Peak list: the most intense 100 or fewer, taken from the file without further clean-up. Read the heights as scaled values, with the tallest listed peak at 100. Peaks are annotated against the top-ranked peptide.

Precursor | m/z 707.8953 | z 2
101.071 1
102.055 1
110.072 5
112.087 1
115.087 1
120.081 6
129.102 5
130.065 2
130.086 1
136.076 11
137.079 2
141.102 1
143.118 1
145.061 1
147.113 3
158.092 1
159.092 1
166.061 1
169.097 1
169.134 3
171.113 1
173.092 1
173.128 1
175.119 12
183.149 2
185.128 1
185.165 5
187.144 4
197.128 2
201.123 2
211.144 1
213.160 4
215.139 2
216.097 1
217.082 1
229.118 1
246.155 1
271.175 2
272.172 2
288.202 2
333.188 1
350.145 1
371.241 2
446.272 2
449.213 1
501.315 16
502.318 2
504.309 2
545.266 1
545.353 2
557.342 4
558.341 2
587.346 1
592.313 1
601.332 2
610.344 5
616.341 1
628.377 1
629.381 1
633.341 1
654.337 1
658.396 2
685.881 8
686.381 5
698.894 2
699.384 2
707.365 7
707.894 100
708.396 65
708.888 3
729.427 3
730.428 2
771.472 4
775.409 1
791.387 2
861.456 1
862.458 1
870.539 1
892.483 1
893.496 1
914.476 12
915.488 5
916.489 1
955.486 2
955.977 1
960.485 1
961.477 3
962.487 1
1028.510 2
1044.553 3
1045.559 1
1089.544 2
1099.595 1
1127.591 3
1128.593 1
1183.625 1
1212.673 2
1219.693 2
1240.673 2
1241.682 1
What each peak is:
175.119  y1
288.202  y2
501.315  y5
616.341  y6
729.427  y7
1044.553  y9
215.139  b2
371.241  b3
914.476  b7
1028.510  b9
1127.591  b10
1240.673  b11
158.092  y1-NH3
271.175  y2-NH3
1183.625  y10-NH3
592.313  y10-NH3(2+)
197.128  b2-H2O
187.144  a2
1099.595  a10
1212.673  a11
698.894  precursor-H2O(2+)
699.384  precursor-NH3(2+)
707.894  precursor(2+)
102.055  E immonium
112.087  R-NH3 immonium
159.092  W immonium
502.318  y5+i
708.396  precursor(2+)+i
730.428  y7+i
1045.559  y9+i
1128.593  b10+i
1241.682  b11+i
Likeliest peptide: TLREWLDGGVLR - near certain
Modified residues: none
Calculated mass: 1413.7728 Da
Intensity explained: 63%
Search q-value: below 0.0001
Source protein: DUF1015 domain-containing protein (FRAAL5189, Q0RFB7)
Residues the ladder does not order: T1-L2, E4-W5

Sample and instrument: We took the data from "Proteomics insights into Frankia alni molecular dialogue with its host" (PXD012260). The sample was taken from Frankia alni ACN14a. Recorded for this sample: strain: ACN14a. Digestion: trypsin. Data acquired on Q Exactive.